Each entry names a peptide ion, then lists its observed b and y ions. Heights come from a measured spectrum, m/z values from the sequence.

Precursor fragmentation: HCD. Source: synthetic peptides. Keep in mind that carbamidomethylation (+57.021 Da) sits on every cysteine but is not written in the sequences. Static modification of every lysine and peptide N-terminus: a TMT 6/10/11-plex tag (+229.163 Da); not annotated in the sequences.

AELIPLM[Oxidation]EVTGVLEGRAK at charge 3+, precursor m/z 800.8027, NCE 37
(301.2073,12) b1|(330.7213,15) y4(2+)|(376.2757,12) y1|(430.2499,29) b2|(447.3128,6) y2|(529.8296,12) y8(2+)|
(543.3340,59) b3|(580.3535,6) y9(2+)|(629.8876,12) y10(2+)|(656.4180,100) b4|(660.4354,9) y4|(694.4089,6) y11(2+)|
(789.4780,6) y5|(866.5549,9) b6|(872.9951,21) y14(2+)|(902.5621,9) y6|(1001.6305,3) y7|(1058.6520,12) y8|
(1159.6996,18) y9|(1258.7681,6) y10|(1387.8107,3) y11

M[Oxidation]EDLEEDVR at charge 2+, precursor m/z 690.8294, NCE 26
(175.1190,5) y1|(274.1874,100) y2|(377.2056,2) b1|(389.2143,3) y3|(506.2482,1) b2|(518.2569,4) y4|
(621.2751,8) b3|(734.3592,1) b4|(760.3835,11) y6|(863.4018,4) b5|(875.4105,2) y7|(992.4444,2) b6|
(1004.4531,2) y8|(1107.4713,53) b7|(1206.5398,3) b8

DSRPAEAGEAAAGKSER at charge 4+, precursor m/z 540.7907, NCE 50
(175.1190,98) y1|(294.6688,18) b3(2+)|(304.1616,9) y2|(343.1952,3) b4(2+)|(345.1971,93) b1|(374.7294,2) y4(2+)|
(378.7137,7) b5(2+)|(391.1936,17) y3|(403.2401,7) y5(2+)|(432.2292,24) b2|(438.7587,11) y6(2+)|(443.2350,28) b6(2+)|
(474.2772,11) y7(2+)|(478.7536,6) b7(2+)|(507.2643,31) b8(2+)|(509.7958,23) y8(2+)|(571.7856,100) b9(2+)|(574.3171,7) y9(2+)|
(588.3303,7) b3|(602.8278,13) y10(2+)|(605.9885,9) y16(3+)|(607.3041,38) b10(2+)|(638.3464,20) y11(2+)|(642.8227,17) b11(2+)|
(662.6813,6) b16(3+)|(678.3412,8) b12(2+)|(702.8677,7) y12(2+)|(706.8520,3) b13(2+)|(738.3862,8) y13(2+)|(786.9126,6) y14(2+)|
(805.4730,6) y5|(876.5101,7) y6|(947.5472,6) y7|(1204.6483,3) y10

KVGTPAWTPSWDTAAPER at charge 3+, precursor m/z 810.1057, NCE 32
(175.1190,10) y1|(343.7519,3) b2(2+)|(372.2626,7) b3(2+)|(401.2143,13) y3|(422.7865,40) b4(2+)|(472.2514,7) y4|
(506.8314,83) b6(2+)|(543.2885,7) y5|(565.2673,30) y10(2+)|(587.4281,7) b1|(599.8711,73) b7(2+)|(615.7911,7) y11(2+)|
(644.3362,37) y6|(650.3949,100) b8(2+)|(686.4965,3) b2|(742.4373,7) b10(2+)|(759.3632,17) y7|(844.5657,17) b4|
(892.9904,10) b12(2+)|(945.4424,10) y8|(1012.6555,13) b6|(1032.4745,13) y9|(1129.5272,73) y10|(1198.7349,7) b7|
(1230.5750,13) y11|(1299.7825,10) b8|(1416.6543,3) y12

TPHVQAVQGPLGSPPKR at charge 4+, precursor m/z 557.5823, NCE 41
(175.1190,24) y1|(283.1684,79) b3(2+)|(331.2179,100) b1|(332.7026,16) b4(2+)|(363.7448,9) y4(2+)|(396.7319,33) b5(2+)|
(407.2608,3) y5(2+)|(428.2707,14) b2|(432.2505,10) b6(2+)|(435.7716,7) y6(2+)|(492.3136,4) y7(2+)|(540.8400,9) y8(2+)|
(565.3296,80) b3|(569.3507,14) y9(2+)|(574.3247,2) b9(2+)|(629.4296,6) y3|(633.3800,4) y10(2+)|(664.3979,15) b4|
(726.4824,18) y4|(792.4565,4) b5|(813.5144,5) y5|(863.4937,2) b6|(870.5359,15) y6|(983.6199,8) y7|
(1080.6727,5) y8|(1090.6206,3) b8|(1137.6942,8) y9|(1265.7527,2) y10